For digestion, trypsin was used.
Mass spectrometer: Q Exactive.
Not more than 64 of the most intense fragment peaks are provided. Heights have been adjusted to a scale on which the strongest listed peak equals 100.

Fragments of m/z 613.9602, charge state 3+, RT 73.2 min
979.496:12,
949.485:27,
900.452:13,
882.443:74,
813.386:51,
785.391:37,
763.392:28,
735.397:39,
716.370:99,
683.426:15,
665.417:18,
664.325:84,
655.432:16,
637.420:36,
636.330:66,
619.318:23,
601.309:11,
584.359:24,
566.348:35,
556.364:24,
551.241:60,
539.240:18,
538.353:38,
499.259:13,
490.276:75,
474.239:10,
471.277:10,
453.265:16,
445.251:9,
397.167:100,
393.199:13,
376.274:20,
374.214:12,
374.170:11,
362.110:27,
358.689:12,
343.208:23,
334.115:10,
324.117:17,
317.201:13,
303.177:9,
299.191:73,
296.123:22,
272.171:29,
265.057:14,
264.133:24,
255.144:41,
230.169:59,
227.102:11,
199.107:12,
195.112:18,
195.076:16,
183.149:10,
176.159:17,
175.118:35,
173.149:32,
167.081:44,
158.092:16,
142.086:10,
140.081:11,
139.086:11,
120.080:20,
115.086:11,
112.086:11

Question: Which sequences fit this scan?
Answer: (+229.16)-S(+79.97)PGLVPPS(+79.97)PEFAPR - confident, 99%

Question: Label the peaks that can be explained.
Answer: 397.17 b_1, 716.37 y_6, 664.33 b_4, 490.28 y_4, 882.44 y_8-H3PO4, 636.33 a_4, 551.24 b_3, 230.17 cleaved tag, 255.14 y_2-NH3, 735.40 a_5, 785.39 y_7-H3PO4, 566.35 b_4-H3PO4, 175.12 y_1, 272.17 y_2, 763.39 b_5, 362.11 internal PPS(+79.97), 619.32 y_5, 343.21 y_3, 120.08 immonium F, 539.24 y_9++, 665.42 b_5-H3PO4, 195.11 internal PP, 453.27 b_3-H3PO4, 158.09 y_1-NH3, 265.06 internal PS(+79.97), 393.20 y_7-H3PO4++, 358.69 y_6++, 199.11 internal PE-CO, 979.50 y_9-H3PO4, 601.31 y_5-H2O, 227.10 internal PE, 112.09 immonium R-NH3, 374.17 internal PEF

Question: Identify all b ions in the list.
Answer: b1, b3, b4 and b5.

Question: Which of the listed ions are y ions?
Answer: y1, y2, y3, y4, y5, y6 and y9.

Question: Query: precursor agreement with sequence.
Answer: By calculation the m/z is 613.9597, which means an error of +0.8 ppm.